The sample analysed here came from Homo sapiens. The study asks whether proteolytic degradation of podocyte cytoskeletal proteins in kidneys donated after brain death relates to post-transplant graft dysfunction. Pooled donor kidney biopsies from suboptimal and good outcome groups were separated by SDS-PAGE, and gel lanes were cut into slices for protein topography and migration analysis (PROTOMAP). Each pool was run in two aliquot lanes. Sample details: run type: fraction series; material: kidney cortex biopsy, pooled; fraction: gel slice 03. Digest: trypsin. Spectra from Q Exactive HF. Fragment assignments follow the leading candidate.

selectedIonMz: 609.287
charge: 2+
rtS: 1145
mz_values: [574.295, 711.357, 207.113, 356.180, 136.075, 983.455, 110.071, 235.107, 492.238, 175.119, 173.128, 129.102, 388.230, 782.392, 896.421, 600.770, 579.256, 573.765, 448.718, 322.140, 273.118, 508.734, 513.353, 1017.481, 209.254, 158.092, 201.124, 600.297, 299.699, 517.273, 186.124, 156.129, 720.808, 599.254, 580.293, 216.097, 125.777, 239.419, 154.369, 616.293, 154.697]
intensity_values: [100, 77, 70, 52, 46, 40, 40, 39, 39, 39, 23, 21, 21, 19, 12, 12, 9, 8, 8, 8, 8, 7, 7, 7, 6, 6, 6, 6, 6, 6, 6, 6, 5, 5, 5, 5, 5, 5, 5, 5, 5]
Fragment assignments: imm. H = 110.071 | imm. Y = 136.075 | y(1)-NH3 = 158.092 | y(1) = 175.119 | a(2) = 207.113 | b(2) = 235.107 | int. SNA = 273.118 | b(3) = 322.140 | y(7)++ = 356.180 | y(4) = 388.230 | y(9)++ = 448.718 | y(10)++ = 492.238 | y(5) = 517.273 | y(11)++ = 573.765 | y(6) = 574.295 | p-NH3++ = 600.770 | y(7) = 711.357 | y(8) = 782.392 | y(9) = 896.421 | y(10) = 983.455
Match: AYSNAHGEAAAR - firm
Mods: none
Chemical formula: C50H76N18O18
Theoretical neutral mass: 1216.5585 Da
Bonds covered: 9 of 11
Protein: Nesprin-2 (SYNE2, Q8WXH0)
Protein positions: 5389-5400
Organism: Homo sapiens
Measured neutral mass: 1216.559 Da